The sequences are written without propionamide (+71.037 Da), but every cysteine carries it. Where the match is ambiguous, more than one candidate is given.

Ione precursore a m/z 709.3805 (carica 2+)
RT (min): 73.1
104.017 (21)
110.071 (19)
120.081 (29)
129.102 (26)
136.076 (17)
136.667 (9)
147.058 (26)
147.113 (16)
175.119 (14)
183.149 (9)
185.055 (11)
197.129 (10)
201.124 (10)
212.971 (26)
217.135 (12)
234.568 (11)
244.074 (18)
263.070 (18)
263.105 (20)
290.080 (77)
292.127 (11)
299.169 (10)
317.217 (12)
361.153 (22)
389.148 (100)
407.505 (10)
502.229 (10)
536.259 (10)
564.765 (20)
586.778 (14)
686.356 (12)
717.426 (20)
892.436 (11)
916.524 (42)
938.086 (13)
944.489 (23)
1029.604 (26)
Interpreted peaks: {"y1": 147.113, "y3": 317.217, "y7": 717.426, "y9": 916.524, "y10": 1029.604, "b2": 290.080, "b3": 389.148, "b4": 502.229, "y1-H2O": 129.102, "a1": 147.058, "a3": 361.153, "int QGI": 299.169}
Match: CDVIAQGIVMAVK (high, 99%)
Modified residues: only the fixed ones; Calculated monoisotopic mass: 1416.7469 Da; Species: Bos taurus; Order taken from the database: C1-D2, A5-Q6, G7-M10, A11-V12

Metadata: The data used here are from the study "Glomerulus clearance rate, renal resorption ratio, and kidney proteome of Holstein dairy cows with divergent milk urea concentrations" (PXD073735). Sampled organism(s): Bos taurus. Sample details: strain: German Holstein; material: kidney cortex and medulla; medium: total mixed ration, 15% crude protein. Protein digestion was performed with trypsin. These spectra were measured on Q Exactive HF.